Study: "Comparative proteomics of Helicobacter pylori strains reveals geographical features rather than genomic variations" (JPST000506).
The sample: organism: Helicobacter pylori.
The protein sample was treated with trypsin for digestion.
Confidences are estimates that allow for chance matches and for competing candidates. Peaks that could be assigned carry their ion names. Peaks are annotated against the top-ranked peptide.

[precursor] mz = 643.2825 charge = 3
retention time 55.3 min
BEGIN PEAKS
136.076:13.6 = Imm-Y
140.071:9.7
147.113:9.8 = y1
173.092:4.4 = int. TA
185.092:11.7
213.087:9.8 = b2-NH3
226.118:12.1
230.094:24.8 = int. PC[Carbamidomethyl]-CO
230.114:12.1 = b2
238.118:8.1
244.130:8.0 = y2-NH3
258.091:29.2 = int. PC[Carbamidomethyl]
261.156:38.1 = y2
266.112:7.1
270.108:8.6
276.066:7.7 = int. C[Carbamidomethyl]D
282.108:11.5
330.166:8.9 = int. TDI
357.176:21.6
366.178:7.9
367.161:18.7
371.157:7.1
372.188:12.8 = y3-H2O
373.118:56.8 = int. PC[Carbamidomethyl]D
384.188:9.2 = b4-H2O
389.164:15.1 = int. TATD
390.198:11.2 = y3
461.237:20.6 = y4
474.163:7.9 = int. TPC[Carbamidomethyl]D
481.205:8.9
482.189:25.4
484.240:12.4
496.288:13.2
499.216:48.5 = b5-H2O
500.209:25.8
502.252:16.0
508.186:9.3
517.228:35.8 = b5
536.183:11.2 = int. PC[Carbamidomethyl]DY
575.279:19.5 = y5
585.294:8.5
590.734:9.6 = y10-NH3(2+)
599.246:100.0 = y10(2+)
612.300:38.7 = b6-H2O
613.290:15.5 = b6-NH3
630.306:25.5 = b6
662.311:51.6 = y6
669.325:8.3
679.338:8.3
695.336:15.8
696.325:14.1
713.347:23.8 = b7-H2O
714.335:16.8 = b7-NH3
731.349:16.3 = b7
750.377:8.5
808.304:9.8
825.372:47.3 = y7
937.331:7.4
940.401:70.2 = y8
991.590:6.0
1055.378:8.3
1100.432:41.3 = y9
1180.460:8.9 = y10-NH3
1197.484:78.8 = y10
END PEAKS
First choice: QTATDITPC[Carbamidomethyl]DYSNAENK [near certain, 99%]
Modifications: carbamidomethylation on C9; Error: -0.4 ppm; Explained intensity: 74%; Bonds covered: 13 of 16; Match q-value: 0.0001; Neutral mass: 1926.826 Da; Residues the ladder does not order: Q1-T2, A3-D5